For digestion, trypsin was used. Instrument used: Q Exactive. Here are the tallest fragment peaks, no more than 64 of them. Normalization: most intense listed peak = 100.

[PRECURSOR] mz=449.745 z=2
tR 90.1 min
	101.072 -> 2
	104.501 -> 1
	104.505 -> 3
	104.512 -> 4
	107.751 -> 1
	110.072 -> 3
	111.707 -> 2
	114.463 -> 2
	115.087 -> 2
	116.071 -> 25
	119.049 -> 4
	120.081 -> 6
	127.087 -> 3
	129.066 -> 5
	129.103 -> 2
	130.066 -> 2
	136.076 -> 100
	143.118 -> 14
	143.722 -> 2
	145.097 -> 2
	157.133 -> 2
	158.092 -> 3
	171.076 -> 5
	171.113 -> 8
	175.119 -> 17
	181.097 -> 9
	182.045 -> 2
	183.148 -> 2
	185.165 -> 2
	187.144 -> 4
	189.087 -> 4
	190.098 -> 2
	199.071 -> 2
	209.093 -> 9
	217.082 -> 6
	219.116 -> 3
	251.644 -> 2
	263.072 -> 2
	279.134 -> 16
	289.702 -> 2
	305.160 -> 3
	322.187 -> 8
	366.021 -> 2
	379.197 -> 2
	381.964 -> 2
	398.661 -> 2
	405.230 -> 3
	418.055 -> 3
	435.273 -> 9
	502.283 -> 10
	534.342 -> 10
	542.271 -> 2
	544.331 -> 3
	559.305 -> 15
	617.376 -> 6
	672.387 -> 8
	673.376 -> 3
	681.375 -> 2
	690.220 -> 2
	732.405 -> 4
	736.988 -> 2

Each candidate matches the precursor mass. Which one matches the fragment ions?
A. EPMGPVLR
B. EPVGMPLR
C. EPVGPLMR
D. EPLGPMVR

D fits best. Compare the matched b and y ions: 2 for A, 2 for B, 2 for C and 6 for D.

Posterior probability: 99%
Matched peaks: 175.119 y1 | 405.230 y3 | 502.283 y4 | 251.644 y4++ | 559.305 y5 | 672.387 y6 | 158.092 y1-NH3 | 542.271 y5-NH3 | 209.093 b2-H2O | 379.197 b4-H2O